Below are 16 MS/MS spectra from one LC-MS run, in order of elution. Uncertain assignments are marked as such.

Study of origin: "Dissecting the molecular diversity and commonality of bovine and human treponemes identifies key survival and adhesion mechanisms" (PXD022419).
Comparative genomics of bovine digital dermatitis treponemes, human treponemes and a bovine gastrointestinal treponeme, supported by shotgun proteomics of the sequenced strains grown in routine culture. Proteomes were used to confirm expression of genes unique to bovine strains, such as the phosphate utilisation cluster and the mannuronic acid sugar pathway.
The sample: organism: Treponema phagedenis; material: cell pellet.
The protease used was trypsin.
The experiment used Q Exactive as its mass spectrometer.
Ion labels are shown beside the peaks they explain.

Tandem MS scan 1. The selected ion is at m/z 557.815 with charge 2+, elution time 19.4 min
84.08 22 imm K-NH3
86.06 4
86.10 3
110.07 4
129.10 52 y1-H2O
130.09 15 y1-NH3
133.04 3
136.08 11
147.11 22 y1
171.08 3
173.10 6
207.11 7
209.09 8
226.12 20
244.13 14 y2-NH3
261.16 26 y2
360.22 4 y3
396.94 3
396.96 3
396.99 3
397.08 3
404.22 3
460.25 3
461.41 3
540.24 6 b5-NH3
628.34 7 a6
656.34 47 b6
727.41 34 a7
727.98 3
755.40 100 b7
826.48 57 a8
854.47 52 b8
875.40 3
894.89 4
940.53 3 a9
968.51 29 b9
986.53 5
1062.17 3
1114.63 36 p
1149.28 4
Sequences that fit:
1. VADRDVVVNK [85%]
Bond coverage: 4 of 9

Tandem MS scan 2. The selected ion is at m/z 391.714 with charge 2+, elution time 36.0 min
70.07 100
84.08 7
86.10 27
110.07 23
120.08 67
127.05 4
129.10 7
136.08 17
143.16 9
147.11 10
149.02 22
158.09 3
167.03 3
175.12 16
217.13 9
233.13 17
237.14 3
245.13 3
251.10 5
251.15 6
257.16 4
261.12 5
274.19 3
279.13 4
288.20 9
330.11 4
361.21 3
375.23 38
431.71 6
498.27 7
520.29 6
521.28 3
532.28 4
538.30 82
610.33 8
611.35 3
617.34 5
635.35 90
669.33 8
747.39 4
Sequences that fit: not identified

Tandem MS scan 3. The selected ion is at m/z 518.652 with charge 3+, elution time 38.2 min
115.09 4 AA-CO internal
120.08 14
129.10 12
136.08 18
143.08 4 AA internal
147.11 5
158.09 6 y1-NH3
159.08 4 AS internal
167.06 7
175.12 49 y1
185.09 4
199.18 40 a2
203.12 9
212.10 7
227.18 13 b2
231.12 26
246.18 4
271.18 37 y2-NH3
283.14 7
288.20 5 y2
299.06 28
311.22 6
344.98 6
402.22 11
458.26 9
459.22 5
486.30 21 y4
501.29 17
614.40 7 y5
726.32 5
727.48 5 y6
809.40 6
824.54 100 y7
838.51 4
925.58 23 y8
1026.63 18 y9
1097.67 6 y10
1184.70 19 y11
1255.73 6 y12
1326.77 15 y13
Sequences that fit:
1. IIAASATTPLKPTIR via the M+1 peak [90%]
Bond coverage: 12 of 14

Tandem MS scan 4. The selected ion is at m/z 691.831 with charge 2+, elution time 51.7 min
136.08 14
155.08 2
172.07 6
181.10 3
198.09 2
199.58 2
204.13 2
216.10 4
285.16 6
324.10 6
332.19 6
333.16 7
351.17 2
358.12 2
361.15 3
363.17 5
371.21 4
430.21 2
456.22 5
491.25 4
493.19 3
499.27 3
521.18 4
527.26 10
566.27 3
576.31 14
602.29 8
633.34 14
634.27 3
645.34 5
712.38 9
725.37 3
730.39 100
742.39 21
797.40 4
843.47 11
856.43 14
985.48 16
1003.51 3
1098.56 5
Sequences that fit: none found
Seems to contain ions of: GGTYC[Carbamidomethyl]IPGPFGAGK, charge 2, m/z 691.33; its peaks: y2 204.13, b3 216.10, y4 332.19, y6 576.31, y7 633.34, y8 730.39, y9 843.47, y10 1003.51

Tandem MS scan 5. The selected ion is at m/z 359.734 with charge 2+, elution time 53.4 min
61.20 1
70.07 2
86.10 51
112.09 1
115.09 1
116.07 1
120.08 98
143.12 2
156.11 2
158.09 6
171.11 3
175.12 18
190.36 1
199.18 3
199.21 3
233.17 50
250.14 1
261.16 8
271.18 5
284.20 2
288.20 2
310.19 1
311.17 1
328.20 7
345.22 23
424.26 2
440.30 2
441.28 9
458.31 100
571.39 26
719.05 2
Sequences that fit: unknown

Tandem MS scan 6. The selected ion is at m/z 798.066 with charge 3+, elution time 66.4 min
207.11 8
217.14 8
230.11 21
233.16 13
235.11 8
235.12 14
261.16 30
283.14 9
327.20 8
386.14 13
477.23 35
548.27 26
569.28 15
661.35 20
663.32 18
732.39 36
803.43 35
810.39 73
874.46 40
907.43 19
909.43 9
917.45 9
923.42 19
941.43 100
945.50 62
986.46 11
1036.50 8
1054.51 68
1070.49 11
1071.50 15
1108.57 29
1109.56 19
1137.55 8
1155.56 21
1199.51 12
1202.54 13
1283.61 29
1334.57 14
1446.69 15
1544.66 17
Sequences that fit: none found
Seems to contain ions of: HPGLNSGFMITQYAAAALASENK, charge 3, m/z 797.73; its peaks: b2 235.12, y2 261.16, y4 477.23, y5 548.27, y6 661.35, b7 663.32, y7 732.39, y8 803.43, b8 810.39, y9 874.46, b9 941.43, y10 945.50, b10 1054.51, y11 1108.57, b11 1155.56, b12 1283.61, b13 1446.69

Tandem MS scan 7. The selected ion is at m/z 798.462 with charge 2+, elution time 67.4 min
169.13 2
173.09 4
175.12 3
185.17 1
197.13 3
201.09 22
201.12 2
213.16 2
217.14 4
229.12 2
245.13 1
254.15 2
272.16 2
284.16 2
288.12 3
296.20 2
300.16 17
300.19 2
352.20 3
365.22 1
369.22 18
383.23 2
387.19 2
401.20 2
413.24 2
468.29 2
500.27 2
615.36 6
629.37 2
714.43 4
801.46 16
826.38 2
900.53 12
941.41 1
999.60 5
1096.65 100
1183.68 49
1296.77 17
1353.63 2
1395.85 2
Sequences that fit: not identified

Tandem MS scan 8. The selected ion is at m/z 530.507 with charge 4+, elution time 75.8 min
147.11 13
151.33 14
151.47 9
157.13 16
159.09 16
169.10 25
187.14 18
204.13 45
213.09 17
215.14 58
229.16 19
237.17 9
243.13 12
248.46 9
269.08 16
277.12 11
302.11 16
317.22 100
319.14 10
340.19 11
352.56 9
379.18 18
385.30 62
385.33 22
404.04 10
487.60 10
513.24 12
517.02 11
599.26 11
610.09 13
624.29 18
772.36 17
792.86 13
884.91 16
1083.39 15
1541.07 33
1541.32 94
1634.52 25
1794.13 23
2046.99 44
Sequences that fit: unassigned

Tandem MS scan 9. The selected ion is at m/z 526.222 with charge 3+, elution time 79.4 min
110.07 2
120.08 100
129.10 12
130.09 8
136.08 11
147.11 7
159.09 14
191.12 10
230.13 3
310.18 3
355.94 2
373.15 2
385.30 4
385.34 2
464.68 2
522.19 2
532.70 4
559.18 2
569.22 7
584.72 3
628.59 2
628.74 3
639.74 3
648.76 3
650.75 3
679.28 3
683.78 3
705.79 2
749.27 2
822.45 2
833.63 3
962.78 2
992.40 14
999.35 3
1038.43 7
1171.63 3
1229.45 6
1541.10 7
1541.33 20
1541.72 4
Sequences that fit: unknown

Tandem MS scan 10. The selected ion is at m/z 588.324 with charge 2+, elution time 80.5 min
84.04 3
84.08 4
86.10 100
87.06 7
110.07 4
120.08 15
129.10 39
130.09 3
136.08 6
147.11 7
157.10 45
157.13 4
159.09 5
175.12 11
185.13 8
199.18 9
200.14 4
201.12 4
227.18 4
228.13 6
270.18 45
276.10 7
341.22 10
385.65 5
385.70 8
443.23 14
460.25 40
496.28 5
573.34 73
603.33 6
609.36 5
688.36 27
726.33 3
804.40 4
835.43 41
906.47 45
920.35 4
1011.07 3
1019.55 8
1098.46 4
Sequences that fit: no confident match

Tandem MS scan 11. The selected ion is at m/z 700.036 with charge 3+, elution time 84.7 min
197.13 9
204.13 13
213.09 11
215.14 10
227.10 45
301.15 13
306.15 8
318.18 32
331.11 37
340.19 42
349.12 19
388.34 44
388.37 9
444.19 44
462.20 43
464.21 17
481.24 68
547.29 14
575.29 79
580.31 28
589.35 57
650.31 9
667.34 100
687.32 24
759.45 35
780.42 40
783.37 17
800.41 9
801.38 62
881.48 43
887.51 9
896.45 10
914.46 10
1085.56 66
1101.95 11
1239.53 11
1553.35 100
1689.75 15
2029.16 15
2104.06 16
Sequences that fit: no confident match

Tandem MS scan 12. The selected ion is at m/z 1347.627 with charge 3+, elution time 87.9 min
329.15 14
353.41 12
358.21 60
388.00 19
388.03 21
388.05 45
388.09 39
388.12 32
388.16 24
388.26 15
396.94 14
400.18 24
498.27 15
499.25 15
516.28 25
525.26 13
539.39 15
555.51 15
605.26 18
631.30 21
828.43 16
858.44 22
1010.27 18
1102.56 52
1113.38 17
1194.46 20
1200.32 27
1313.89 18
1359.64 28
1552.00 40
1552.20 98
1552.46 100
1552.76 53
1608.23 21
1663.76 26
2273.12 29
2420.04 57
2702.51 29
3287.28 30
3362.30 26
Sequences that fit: not identified

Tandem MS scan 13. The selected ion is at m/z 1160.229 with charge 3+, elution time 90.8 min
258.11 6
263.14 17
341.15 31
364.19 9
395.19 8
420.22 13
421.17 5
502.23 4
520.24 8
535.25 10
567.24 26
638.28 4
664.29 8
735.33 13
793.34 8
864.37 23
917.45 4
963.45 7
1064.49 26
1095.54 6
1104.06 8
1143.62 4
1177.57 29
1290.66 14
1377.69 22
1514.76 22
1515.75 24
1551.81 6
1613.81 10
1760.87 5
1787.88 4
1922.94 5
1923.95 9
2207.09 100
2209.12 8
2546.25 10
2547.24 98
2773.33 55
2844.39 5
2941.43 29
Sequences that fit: none found

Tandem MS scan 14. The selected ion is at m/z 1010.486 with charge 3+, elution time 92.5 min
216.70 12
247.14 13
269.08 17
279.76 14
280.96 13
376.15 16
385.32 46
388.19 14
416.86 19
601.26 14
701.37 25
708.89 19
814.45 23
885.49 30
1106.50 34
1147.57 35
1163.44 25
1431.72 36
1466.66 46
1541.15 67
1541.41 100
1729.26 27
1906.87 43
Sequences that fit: none found

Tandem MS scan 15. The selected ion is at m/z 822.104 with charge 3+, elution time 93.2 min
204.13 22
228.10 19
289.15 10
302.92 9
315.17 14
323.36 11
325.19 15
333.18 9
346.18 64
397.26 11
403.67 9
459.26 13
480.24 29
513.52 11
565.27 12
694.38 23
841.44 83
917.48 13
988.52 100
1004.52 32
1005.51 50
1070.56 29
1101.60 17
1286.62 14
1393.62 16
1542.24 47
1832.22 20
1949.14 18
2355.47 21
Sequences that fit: unassigned
Seems to contain ions of: NPIVLHAGDALSGTLYFTLFEGK, charge 3, m/z 821.77; its peaks: y2 204.13, b3 325.19, y3 333.18, y4 480.24, y6 694.38, y7 841.44, b10 988.52, b11 1101.60

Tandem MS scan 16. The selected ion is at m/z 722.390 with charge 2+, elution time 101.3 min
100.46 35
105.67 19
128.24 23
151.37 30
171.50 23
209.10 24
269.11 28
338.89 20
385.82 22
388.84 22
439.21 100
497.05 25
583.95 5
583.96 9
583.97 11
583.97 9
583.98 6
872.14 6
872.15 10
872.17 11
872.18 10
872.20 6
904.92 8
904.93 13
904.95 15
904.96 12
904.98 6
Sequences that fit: no peptide assigned